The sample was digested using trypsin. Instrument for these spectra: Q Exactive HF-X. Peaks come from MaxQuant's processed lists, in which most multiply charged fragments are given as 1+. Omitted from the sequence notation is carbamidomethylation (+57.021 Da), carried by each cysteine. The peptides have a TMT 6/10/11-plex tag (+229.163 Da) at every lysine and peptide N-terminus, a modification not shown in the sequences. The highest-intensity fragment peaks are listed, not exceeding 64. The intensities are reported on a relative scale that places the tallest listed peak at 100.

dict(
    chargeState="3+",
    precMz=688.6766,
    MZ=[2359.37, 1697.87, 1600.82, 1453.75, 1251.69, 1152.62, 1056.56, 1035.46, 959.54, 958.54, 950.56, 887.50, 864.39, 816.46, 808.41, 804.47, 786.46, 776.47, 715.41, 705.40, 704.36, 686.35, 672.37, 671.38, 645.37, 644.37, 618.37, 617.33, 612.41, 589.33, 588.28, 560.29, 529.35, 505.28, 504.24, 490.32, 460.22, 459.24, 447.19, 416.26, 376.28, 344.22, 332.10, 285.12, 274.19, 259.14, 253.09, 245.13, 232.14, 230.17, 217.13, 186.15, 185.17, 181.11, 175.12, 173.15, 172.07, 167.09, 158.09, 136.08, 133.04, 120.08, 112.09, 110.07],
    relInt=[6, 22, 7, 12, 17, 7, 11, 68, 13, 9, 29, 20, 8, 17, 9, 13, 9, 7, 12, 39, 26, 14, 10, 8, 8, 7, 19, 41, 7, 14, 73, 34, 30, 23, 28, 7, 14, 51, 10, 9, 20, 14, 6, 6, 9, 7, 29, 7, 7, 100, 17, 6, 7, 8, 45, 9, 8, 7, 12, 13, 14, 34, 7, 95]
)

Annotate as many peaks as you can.
m/z 112.09: imm R-NH3
m/z 133.04: imm C(cam)
m/z 158.09: y1-NH3+
m/z 175.12: y1+
m/z 230.17: whole tag
m/z 232.14: y2+
m/z 332.10: CNG internal
m/z 416.26: y4+
m/z 504.24: b3+
m/z 529.35: y5+
m/z 589.33: a4+
m/z 617.33: b4+
m/z 644.37: y6+
m/z 686.35: b5-H2O+
m/z 704.36: b5+
m/z 715.41: y7+
m/z 816.46: y8+
m/z 864.39: b6+
m/z 887.50: y9+
m/z 958.54: y10+
m/z 1035.46: b8+

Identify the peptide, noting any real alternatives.
1. CGGLSCNGAAATADLALGR (prob. 99%)

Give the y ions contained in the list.
y1, y2, y4, y5, y6, y7, y8, y9 and y10.